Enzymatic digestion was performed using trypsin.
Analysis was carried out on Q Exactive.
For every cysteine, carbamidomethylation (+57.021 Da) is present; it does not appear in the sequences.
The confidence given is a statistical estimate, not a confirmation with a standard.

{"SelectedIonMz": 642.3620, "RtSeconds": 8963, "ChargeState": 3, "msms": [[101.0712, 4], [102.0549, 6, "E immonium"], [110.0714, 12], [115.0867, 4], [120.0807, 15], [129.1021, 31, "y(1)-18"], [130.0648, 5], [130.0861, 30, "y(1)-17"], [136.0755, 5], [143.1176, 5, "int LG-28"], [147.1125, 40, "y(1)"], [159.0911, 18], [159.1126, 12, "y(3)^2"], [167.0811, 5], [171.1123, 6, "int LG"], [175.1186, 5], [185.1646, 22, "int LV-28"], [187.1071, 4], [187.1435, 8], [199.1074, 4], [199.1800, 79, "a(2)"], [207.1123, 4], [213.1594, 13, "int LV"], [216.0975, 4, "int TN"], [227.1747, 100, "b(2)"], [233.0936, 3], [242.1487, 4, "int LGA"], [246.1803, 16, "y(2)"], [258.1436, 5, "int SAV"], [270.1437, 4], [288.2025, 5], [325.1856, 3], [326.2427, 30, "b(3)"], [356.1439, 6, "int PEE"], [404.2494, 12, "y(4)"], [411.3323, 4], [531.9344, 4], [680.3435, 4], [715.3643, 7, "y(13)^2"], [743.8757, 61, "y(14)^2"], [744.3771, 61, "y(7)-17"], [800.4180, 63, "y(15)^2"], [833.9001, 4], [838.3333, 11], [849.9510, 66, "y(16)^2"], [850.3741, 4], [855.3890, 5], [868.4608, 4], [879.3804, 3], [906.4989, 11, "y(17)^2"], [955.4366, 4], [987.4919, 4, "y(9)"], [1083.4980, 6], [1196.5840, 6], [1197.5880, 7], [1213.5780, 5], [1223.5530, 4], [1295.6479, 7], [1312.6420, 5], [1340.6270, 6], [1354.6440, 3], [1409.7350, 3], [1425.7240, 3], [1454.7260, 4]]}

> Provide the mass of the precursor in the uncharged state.
The m/z less the proton mass (1.00728), all multiplied by 3, is 1924.064 Da.

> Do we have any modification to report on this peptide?
None to report.

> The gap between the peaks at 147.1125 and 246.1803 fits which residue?
Gap: 99.0678 | Match: valine (V) | Residue mass: 99.0684

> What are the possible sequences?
{"ILVLGATNRPEELDSAVK": "secure"}

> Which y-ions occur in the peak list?
y1, y2, y3, y4, y9, y13, y14, y15, y16 and y17.

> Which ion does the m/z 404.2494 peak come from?
That's y(4) at m/z 404.2494, in other words the last 4 residues (SAVK), charge 1+.

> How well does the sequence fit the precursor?
Using the theoretical m/z of 642.3616, one obtains an error of +0.6 ppm.